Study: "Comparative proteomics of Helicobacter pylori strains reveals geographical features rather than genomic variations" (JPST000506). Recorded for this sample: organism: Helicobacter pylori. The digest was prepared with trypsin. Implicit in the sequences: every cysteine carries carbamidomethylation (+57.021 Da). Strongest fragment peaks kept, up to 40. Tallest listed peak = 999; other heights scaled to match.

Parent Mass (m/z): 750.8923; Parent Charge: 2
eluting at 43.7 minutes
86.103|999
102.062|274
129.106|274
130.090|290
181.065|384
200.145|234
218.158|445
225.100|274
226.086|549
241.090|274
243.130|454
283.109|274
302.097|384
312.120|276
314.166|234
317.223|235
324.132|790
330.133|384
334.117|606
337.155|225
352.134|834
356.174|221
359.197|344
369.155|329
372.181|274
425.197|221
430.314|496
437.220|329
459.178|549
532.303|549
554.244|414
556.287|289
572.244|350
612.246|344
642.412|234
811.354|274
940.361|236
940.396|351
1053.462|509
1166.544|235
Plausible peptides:
  QNGSIEEAEIIVAK - 60%
  anything else - 40%
Annotation:
86.103|999 none
102.062|274 none
129.106|274 none
130.090|290 y(1)-NH3
181.065|384 none
200.145|234 none
218.158|445 y(2)
225.100|274 b(2)-H2O
226.086|549 b(2)-NH3
241.090|274 none
243.130|454 none
283.109|274 b(3)-NH3
302.097|384 none
312.120|276 internal-EEA-H2O
314.166|234 internal-AEI
317.223|235 y(3)
324.132|790 none
330.133|384 internal-EEA
334.117|606 none
337.155|225 none
352.134|834 none
356.174|221 none
359.197|344 none
369.155|329 b(4)-H2O
372.181|274 internal-IEE
425.197|221 none
430.314|496 y(4)
437.220|329 none
459.178|549 internal-EEAE
532.303|549 none
554.244|414 none
556.287|289 none
572.244|350 none
612.246|344 b(6)-NH3
642.412|234 none
811.354|274 b(8)-H2O
940.361|236 none
940.396|351 b(9)-H2O
1053.462|509 b(10)-H2O
1166.544|235 b(11)-H2O